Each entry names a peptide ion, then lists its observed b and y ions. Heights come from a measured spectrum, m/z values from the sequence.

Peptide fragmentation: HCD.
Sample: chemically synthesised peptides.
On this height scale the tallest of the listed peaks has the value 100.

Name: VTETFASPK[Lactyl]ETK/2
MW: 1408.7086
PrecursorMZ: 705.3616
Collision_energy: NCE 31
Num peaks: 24
147.113 7 y1
201.123 86 b2
248.160 10 y2
330.166 22 b3
381.206 5 y6++
431.214 20 b4
490.258 9 y8++
517.264 1 b9++
540.782 2 y9++
577.319 15 y4
578.282 4 b5
632.309 2 b11++
649.319 1 b6
655.827 4 y11++
674.372 79 y5
736.351 1 b7
761.404 70 y6
832.441 100 y7
979.509 57 y8
1033.520 3 b9
1080.557 42 y9
1162.563 3 b10
1209.600 34 y10
1310.647 7 y11

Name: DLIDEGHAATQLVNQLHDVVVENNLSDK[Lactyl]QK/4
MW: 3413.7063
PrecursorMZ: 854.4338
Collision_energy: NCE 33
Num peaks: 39
147.113 10 y1
229.118 29 b2
275.171 7 y2
342.202 3 b3
475.287 18 y3
576.270 6 b11++
590.314 18 y4
632.812 5 b12++
677.346 100 y5
780.352 9 b7
790.430 28 y6
851.389 11 b8
875.768 4 b24+++
904.473 14 y7
905.471 11 y15++
913.463 3 b25+++
922.427 13 b9
928.469 7 b17++
985.982 41 b18++
1018.516 21 y8
1023.474 7 b10
1026.521 5 y17++
1035.516 58 b19++
1076.056 5 y18++
1085.050 69 b20++
1132.598 3 y19++
1134.585 17 b21++
1147.559 14 y9
1151.533 11 b11
1199.106 12 b22++
1246.627 9 y10
1256.127 9 b23++
1264.617 13 b12
1313.149 7 b24++
1345.696 5 y11
1363.685 7 b13
1559.791 3 y13
1605.787 4 b15
1718.871 4 b16

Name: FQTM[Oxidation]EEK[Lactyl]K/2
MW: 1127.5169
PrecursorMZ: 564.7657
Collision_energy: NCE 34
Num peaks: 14
147.113 14 y1
276.134 47 b2
347.229 48 y2
376.678 2 y5++
377.182 6 b3
427.202 4 y6++
476.271 14 y3
491.232 1 y7++
605.314 24 y4
653.260 1 b5
752.349 23 y5
782.303 1 b6
853.397 100 y6
981.456 7 y7

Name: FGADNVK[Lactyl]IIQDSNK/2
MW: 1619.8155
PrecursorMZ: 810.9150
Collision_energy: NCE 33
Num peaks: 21
147.113 26 y1
205.097 43 b2
261.156 10 y2
276.134 14 b3
348.188 24 y3
391.161 23 b4
463.215 40 y4
505.204 9 b5
591.273 46 y5
604.273 16 b6
704.357 72 y6
737.381 5 y13++
804.389 7 b7
817.441 61 y7
917.473 6 b8
1017.557 100 y8
1030.557 3 b9
1116.626 17 y9
1230.669 14 y10
1345.696 9 y11
1473.754 4 y13

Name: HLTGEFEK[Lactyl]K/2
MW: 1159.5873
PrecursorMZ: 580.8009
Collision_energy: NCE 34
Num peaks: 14
147.113 14 y1
251.150 100 b2
347.229 58 y2
352.198 6 b3
476.271 9 y3
538.262 7 b5
623.340 15 y4
685.330 7 b6
752.383 4 y5
809.404 19 y6
814.373 15 b7
910.452 96 y7
1014.489 5 b8
1023.536 30 y8

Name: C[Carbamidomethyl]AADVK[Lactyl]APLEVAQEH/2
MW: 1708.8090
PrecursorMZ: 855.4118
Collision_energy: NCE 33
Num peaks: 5
156.077 37 y1
484.215 28 y4
922.463 100 y8
993.500 56 y9
1193.616 29 y10

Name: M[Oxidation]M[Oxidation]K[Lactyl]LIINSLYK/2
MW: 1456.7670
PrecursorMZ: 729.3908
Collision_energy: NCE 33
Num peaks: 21
147.113 38 y1
295.078 43 b2
310.176 63 y2
417.727 3 b6++
423.260 13 y3
495.194 47 b3
510.292 24 y4
518.264 3 b8++
582.355 11 y9++
608.278 33 b4
624.335 48 y5
655.873 6 y10++
721.362 26 b5
737.419 86 y6
834.446 10 b6
850.503 100 y7
948.489 4 b7
963.587 94 y8
1035.521 5 b8
1163.703 66 y9
1310.739 2 y10

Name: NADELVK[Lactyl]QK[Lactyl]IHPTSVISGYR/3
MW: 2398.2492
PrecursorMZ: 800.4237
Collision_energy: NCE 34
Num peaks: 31
175.119 8 y1
186.087 33 b2
301.114 11 b3
338.182 1 y2
395.204 2 y3
430.157 20 b4
482.236 7 y4
490.264 3 y9++
543.241 10 b5
558.793 8 y10++
595.320 5 y5
615.336 1 y11++
642.309 3 b6
694.388 3 y6
715.394 13 y12++
779.423 16 y13++
781.420 6 y7
842.425 1 b7
879.481 45 y14++
882.468 5 y8
929.015 26 y15++
979.521 100 y9
985.557 11 y16++
1050.078 4 y17++
1107.592 8 y18++
1116.580 57 y10
1143.110 1 y19++
1229.664 19 y11
1429.780 9 y12
1557.838 6 y13
1757.954 2 y14